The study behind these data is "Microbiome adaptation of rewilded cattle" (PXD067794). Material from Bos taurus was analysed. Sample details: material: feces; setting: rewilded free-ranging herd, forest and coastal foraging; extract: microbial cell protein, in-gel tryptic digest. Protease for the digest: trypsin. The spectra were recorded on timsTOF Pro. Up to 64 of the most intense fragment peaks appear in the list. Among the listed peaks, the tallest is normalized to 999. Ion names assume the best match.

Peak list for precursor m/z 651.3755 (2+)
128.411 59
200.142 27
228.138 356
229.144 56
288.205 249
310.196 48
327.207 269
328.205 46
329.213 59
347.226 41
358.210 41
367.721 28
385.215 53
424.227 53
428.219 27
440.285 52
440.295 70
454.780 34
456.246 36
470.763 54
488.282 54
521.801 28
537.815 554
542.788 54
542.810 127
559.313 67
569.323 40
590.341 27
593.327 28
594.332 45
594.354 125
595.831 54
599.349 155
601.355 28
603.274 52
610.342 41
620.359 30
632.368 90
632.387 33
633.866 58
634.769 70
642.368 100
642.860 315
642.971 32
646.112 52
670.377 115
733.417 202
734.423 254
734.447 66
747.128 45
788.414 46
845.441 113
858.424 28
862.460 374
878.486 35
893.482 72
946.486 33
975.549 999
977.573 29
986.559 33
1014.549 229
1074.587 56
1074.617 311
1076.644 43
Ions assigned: y2 (288.205) | y5 (632.368) | y6 (733.417) | y7 (862.460) | y8 (975.549) | y8^2 (488.282) | y9 (1074.617) | y9^2 (537.815) | y10^2 (594.354) | b2 (228.138) | b3 (327.207) | b4 (440.285) | b5 (569.323) | b6 (670.377) | b9 (1014.549) | y3-18 (385.215) | y6-18^2 (358.210) | y7-17 (845.441) | a2 (200.142) | a9 (986.559) | precursor-18^2 (642.368) | precursor-17^2 (642.860)
Hits: {"NIVLQ[+0.9840]TTKDLR": "99%"}
Modifications: deamidation on Q5
Formula: C56H100N16O19
Calculated mass: 1300.7351 Da
Error: +1.1 ppm
Cleavages seen: 7 of 10
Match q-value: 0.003
Protein: Fc gamma binding protein (FCGBP, A0AAA9SGY6)
Organism: Bos taurus